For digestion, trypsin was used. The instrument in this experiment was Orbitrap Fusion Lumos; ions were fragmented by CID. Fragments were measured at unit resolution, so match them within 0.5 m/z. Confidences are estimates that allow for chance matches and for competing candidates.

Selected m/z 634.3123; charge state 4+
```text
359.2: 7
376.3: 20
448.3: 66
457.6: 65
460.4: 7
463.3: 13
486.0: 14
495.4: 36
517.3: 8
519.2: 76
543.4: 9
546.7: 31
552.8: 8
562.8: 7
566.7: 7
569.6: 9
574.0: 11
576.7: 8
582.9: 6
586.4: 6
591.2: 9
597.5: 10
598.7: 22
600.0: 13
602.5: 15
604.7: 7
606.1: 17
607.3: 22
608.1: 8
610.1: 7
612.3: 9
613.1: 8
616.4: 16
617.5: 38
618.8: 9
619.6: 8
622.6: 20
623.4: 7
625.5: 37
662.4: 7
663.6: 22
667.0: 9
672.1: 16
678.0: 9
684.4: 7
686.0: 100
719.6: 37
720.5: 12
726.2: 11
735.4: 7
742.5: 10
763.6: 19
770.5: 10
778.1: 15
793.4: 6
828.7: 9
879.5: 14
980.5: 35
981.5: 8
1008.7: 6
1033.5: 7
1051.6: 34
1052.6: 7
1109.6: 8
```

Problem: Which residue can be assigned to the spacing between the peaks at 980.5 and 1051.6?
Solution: Spacing 71.1 -> alanine (A), residue mass 71.0.

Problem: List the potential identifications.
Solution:
* (tmt)-RDTLFGPC(cam)GHIATC(cam)SLC(cam)SPR: 0.99

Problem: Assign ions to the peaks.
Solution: 359.2 (y3), 457.6 (b10³⁺), 460.4 (b6²⁺), 495.4 (b11³⁺), 519.2 (b12³⁺ or y4), 574.0 (y10-H2O²⁺), 582.9 (y10²⁺), 602.5 (b3), 617.5 (b9²⁺), 686.0 (b10²⁺), 719.6 (y6), 720.5 (y6 13C), 742.5 (b11²⁺), 778.1 (b12²⁺), 828.7 (b13²⁺), 879.5 (y7), 980.5 (y8), 981.5 (y8 13C), 1033.5 (y9-H2O), 1051.6 (y9), 1052.6 (y9 13C)

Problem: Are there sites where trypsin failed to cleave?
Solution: The missed-cleavage count is 1, with no cut after R1.

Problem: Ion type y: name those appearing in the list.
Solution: y3, y6, y7, y8, y9 and y10.

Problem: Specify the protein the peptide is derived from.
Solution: E3 ubiquitin-protein ligase MIB1 (MIB1, Q86YT6), residues 827 to 846.

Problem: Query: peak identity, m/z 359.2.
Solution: The ion observed at m/z 359.2 is y3. It represents the last 3 residues (SPR), charge 1+.